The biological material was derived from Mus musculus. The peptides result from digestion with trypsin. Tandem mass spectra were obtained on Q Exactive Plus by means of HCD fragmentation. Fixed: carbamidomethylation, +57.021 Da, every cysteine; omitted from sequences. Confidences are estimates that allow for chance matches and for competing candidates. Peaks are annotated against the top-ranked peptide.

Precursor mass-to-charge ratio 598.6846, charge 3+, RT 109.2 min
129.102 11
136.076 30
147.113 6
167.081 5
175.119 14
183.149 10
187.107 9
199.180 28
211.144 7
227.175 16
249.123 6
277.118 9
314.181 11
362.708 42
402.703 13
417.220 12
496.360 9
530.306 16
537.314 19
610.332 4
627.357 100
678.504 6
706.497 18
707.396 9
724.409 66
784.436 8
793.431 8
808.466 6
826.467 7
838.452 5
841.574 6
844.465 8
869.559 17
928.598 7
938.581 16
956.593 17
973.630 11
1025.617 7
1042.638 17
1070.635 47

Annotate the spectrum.
y1 +R = 175.119, y4 +NGA = 417.220, y5 +L = 530.306, y6 +P = 627.357, y6++ = 314.181, y7 +P = 724.409, y7++ = 362.708, y8 +N = 838.452, y14++ = 784.436, b2 +IL = 227.175, b4 +IR = 496.360, b6 +PL = 706.497, b7 +Y = 869.559, b8 +S = 956.593, b9 +N = 1070.635, y6-NH3 = 610.332, b8-H2O = 938.581, a2 = 199.180, a6 = 678.504, a8 = 928.598, a9 = 1042.638, int. PL-CO = 183.149, int. PL = 211.144, imm(Y) = 136.076

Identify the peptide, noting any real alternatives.
ILIRPLYSNPPLNGAR (prob. 99%)

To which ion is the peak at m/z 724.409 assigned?
Ion y7 is the peak at m/z 724.409: the last 7 residues (PPLNGAR), charge 1+.

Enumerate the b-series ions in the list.
b2, b4, b6, b7, b8 and b9.

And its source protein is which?
Aspartate aminotransferase, mitochondrial (Got2, P05202), residues 310 to 325.

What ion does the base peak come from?
The ion y6 accounts for m/z 627.357: the last 6 residues (PLNGAR), charge 1+.